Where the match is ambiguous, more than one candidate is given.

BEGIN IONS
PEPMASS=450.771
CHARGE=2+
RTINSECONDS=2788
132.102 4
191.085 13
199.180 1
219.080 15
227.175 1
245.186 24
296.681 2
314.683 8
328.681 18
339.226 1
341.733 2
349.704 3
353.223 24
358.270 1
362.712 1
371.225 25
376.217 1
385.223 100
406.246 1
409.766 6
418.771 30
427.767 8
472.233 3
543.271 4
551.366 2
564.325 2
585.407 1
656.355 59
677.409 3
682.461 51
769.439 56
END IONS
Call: M[Oxidation]APRALLL
Confidence: secure
Formula: C40H73N11O10S
Intensity explained: 82%
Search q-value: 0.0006
Species: Homo sapiens
Observed mass: 899.527 Da
Residues the ladder does not order: M1-A2
Fragment matches:
- y1, 132.102
- y2, 245.186
- y3, 358.270
- y5, 585.407
- y6, 682.461
- y6++, 341.733
- b2, 219.080
- b4, 472.233
- b5, 543.271
- b6, 656.355
- b6++, 328.681
- b7, 769.439
- b7++, 385.223
- y2-H2O, 227.175
- b7-H2O++, 376.217
- a2, 191.085
- precursor-CH4SO++, 418.771
- int(PRALL), 551.366

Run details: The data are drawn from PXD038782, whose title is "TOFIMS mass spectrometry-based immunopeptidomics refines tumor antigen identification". The origin of the sample is Homo sapiens. Sample conditions: extract: HLA ligand immunoaffinity purification; method: Orbitrap Fusion Lumos DDA. Take into account that no protease digestion was applied to these peptides. The fragmentation method was CID.